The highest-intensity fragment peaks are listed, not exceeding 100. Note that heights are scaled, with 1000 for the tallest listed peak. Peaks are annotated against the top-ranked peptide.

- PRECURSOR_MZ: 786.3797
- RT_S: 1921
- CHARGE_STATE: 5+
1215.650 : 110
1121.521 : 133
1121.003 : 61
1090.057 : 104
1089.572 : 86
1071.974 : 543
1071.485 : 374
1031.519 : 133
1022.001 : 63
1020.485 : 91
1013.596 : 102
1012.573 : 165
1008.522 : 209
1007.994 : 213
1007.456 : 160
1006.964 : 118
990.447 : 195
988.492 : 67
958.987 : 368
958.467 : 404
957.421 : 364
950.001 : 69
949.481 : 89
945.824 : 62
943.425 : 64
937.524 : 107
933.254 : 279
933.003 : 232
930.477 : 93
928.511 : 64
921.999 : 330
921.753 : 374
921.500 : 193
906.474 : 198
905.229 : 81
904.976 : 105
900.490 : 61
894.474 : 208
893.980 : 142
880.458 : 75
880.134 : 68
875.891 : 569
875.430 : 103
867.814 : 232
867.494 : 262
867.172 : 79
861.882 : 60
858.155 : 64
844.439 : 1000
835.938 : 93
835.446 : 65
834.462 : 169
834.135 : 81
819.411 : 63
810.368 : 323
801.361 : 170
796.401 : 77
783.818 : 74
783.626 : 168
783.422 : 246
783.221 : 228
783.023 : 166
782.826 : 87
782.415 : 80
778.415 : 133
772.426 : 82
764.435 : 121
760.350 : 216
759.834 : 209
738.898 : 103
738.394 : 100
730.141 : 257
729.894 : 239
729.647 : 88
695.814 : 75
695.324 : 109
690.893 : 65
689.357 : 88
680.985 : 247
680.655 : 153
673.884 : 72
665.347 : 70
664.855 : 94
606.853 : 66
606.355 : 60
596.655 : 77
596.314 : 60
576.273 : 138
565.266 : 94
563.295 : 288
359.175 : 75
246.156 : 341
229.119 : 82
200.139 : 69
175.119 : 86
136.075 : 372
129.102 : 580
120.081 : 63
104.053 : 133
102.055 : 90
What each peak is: y15 2+ at 844.439, b14 2+ at 875.891, b17 2+ at 1071.485, immonium Y at 136.075, b15 2+ at 957.421, y2 at 246.156, b13 2+ at 810.368, y15 3+ at 563.295, y13-NH3 2+ at 729.894, b12 2+ at 759.834, y16 2+ isotope at 894.474, b13-H2O 2+ at 801.361, y16 2+ at 893.980, immonium M at 104.053, b16 2+ at 1006.964, b11 2+ at 695.324, y13 2+ isotope at 738.898, y13 2+ at 738.394, b9 2+ at 565.266, y15-NH3 2+ at 835.938, immonium E at 102.055, y17-H2O 2+ at 949.481, y1 at 175.119, y19 2+ at 1089.572, y12 2+ at 673.884, y15-H2O 2+ at 835.446, b18 2+ at 1121.003, y16 3+ at 596.314
Possible sequences:
- RDENDRLTEPYETMYVEVPDEHANGVMKLLHAR, probability 90%
Elemental formula: C168H263N49O56S2; Calculated monoisotopic mass: 3926.8680 Da; Precursor mass error: -1.5 ppm; Share of listed intensity explained: 36%; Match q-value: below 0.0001; Source protein: Large ribosomal subunit assembly factor BipA (bipA, B2UQ24); Residues: 395-427; Residues whose order the peaks leave open: R1-E9, P10-Y11, P19-D20, H22-H31

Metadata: Organism of origin: Akkermansia muciniphila ATCC BAA-835. Conditions of this sample: strain: MucT (ATCC BAA-835); material: cells; medium: basal medium; treatment: vehicle control; time: 12 h. The sample was digested using trypsin. Precursors were fragmented using HCD; instrument: Orbitrap Exploris 480.